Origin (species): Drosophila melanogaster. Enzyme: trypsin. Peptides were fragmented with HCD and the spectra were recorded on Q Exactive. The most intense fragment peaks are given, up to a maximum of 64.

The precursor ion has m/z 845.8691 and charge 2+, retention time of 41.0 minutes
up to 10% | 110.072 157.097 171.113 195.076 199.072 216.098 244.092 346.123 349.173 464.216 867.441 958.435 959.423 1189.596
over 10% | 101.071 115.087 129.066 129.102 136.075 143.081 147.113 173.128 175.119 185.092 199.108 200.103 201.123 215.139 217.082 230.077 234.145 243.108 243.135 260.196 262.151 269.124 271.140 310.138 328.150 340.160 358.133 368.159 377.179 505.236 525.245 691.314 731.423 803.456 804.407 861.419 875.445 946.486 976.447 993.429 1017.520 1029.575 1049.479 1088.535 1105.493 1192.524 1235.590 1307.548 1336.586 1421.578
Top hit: AAGANDSENGIWQDSR, high
Backbone bonds with an ion: 10 of 15
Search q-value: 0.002
Protein: LD23562p (EG:8D8.4, Q8MR29)
Fragment assignments: 101.071 -> Imm-Q; 115.087 -> a2; 143.081 -> b2; 175.119 -> y1; 200.103 -> b3; 243.108 -> int GAN; 262.151 -> y2; 271.140 -> b4; 358.133 -> int GAND; 368.159 -> b5-NH3; 377.179 -> y3; 505.236 -> y4; 691.314 -> y5; 804.407 -> y6; 861.419 -> y7; 958.435 -> y8-NH3